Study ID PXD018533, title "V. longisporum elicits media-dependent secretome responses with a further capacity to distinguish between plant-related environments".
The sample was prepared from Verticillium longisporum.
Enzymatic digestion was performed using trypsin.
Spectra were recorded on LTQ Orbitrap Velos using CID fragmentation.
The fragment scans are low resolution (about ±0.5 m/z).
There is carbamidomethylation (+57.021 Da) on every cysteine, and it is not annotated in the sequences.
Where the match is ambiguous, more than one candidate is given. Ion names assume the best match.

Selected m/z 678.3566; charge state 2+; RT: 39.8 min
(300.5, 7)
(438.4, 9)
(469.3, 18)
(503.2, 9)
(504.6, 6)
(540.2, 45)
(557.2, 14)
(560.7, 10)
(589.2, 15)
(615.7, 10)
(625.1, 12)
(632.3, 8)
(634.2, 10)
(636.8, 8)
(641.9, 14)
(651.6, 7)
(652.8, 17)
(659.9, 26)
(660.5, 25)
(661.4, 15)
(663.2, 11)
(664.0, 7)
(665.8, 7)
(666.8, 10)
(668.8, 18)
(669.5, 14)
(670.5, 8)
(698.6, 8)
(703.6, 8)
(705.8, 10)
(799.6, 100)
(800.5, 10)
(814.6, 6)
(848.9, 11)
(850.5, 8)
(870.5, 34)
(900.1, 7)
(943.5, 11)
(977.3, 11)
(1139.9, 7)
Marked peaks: y(6) (589.2), y(8) (799.6), y(9) (870.5), b(6) (557.2), b(5)-NH3 (469.3), b(6)-NH3 (540.2), parent-H2O 2+ (669.5), y(8) 13C (800.5)
Call: GAGNWAPINIGTGK
Estimated confidence: probable
Could also be: none in contention
Intensity explained: 42%; Backbone bonds with an ion: 3 of 13; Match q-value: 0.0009